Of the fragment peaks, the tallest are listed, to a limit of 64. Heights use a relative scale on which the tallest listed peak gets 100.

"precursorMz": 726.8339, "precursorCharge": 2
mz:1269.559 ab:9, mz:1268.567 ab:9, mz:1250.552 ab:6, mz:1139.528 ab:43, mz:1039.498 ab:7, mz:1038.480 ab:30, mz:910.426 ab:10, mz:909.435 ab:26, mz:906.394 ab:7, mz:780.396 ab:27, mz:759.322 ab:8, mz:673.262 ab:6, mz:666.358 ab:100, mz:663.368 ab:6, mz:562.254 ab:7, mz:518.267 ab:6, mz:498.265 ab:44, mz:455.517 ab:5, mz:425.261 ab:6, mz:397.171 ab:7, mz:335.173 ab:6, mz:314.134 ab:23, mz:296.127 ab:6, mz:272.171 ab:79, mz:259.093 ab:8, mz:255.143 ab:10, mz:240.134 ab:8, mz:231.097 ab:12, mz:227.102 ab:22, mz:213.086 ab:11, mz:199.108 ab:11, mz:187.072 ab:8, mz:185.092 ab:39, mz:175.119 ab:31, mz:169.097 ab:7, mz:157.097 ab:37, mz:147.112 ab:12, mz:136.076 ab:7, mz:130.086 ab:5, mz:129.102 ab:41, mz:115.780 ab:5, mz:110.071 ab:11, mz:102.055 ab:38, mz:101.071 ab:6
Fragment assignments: 102.06 [immonium E] | 157.10 [a(2)] | 169.10 [PA internal] | 175.12 [y(1)] | 185.09 [b(2)] | 199.11 [PE-CO internal] | 213.09 [ET-H2O internal] | 227.10 [PE internal] | 231.10 [ET internal] | 255.14 [y(2)-NH3] | 259.09 [EE internal] | 272.17 [y(2)] | 296.13 [b(3)-H2O] | 314.13 [b(3)] | 397.17 [b(4)-H2O] | 498.27 [y(4)] | 666.36 [y(6)] | 673.26 [b(6)] | 780.40 [y(7)] | 909.44 [y(8)] | 1038.48 [y(9)] | 1139.53 [y(10)] | 1250.55 [y(11)-H2O] | 1268.57 [y(11)]
Top candidate: SPETEENPAPEPR
Probability: 99%
Mods: none; Elemental formula: C60H93N17O25; Calculated monoisotopic mass: 1451.6529 Da; Cleavages seen: 9 of 12; From protein: Hepatic and glial cell adhesion molecule (HEPACAM, Q14CZ8); Protein positions: 318-330; Species: Homo sapiens

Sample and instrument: The sample was obtained from Homo sapiens. Peptide fragmentation: HCD.